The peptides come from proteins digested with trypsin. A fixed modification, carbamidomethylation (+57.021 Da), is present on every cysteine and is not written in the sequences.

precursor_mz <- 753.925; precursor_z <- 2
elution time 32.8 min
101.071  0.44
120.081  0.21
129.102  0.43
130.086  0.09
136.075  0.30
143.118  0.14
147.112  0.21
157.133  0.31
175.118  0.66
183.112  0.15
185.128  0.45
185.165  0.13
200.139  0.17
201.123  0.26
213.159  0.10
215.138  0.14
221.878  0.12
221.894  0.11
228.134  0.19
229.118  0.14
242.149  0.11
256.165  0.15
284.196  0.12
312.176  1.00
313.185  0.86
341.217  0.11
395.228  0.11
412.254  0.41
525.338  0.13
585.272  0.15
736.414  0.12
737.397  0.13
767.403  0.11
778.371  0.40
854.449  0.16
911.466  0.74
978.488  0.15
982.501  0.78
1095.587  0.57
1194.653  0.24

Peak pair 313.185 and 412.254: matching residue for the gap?
Gap: 99.069 | Match: valine (V) | Residue mass: 99.068

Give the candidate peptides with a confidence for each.
ALQVLAGVGITGDHR, probability 99%

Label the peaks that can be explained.
y1	175.118
y2	312.176
y5	585.272
y8	854.449
y9	911.466
y10	982.501
y11	1095.587
y12	1194.653
b2	185.128
b3	313.185
b4	412.254
b5	525.338
b4-NH3	395.228
a2	157.133
int VL-CO	185.165
int QV-CO	200.139
int VL	213.159
int IT	215.138
int QV	228.134
int LQ	242.149
int VLA	284.196
int LQV	341.217
immonium Q	101.071

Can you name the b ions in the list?
b2, b3, b4 and b5.

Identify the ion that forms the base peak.
The ion at m/z 312.176 is y2, corresponding to the last 2 residues (HR), charge 1+.